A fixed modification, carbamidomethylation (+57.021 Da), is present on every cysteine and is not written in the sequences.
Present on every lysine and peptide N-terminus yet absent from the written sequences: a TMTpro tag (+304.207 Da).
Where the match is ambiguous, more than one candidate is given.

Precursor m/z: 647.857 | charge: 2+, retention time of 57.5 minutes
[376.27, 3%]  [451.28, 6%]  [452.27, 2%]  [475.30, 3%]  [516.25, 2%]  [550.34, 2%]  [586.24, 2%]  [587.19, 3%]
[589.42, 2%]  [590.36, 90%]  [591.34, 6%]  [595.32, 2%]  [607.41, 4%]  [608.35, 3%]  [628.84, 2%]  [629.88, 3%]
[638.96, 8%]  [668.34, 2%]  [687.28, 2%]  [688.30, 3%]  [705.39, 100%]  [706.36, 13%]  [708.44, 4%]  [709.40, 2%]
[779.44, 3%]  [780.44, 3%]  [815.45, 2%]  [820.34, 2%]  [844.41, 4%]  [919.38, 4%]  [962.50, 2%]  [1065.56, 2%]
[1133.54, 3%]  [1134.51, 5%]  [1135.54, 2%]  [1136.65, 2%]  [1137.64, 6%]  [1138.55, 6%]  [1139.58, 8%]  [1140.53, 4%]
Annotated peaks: 376.27 = b1 | 475.30 = b2 | 590.36 = b3 | 638.96 = prec-H2O 2+ | 688.30 = y7-NH3 | 705.39 = y7 | 706.36 = y7 iso1 | 815.45 = b6 | 820.34 = y8 | 919.38 = y9 | 962.50 = b7
ID: AVDPAGFASR
Certainty: almost certain, 99%
PTMs: only the fixed ones
Formula: C51[13C]7H92N14[15N]2O17
Monoisotopic mass: 1293.7002 Da
Explained intensity: 70%
Bond coverage: 5 of 9
From protein: Dihydroorotase (pyrC, A0A291Q459)
Location: 387-396
Precursor neutral mass: 1293.699 Da
Stretches of unproven order: P4-G6, A8-R10

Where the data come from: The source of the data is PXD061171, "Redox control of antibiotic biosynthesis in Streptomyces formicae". organism=Streptomyces formicae. Experimental condition: material: whole-cell biomass; medium: SFM agar; time: 5 days growth. The digestion used trypsin. Instrument = Orbitrap Eclipse; fragmentation = CID. Fragment tolerance: 0.5 m/z.